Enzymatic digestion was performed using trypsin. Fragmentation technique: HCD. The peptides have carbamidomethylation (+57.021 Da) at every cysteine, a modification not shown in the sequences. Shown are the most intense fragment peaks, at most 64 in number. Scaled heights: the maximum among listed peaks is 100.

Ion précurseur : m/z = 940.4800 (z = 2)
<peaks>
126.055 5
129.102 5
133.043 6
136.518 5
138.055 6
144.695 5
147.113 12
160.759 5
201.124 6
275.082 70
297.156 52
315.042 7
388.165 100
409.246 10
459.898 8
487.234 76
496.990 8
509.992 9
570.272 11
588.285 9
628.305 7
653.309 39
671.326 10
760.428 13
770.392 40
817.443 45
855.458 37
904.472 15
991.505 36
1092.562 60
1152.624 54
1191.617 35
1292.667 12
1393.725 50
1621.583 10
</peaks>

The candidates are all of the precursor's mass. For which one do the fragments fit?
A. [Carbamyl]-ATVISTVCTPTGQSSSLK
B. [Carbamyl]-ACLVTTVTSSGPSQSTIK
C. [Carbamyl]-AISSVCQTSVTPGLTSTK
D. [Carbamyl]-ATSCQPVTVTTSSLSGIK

Candidate B. Matched fragment ions of the b and y series: 2 for A, 13 for B, 1 for C and 1 for D.

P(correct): 99%
Peak identities:
| m/z | ion |
|---|---|
| 388.165 | b_3 |
| 487.234 | b_4 |
| 275.082 | b_2 |
| 1092.562 | y_11 |
| 1393.725 | y_14 |
| 817.443 | y_8 |
| 770.392 | b_7-H2O |
| 991.505 | y_10 |
| 1191.617 | y_12 |
| 904.472 | y_9 |
| 760.428 | y_7 |
| 1292.667 | y_13 |
| 147.113 | y_1 |
| 570.272 | b_5-H2O |
| 671.326 | b_6-H2O |
| 588.285 | b_5 |
| 133.043 | immonium C(cam) |
| 201.124 | VT internal |
| 129.102 | y_1-H2O |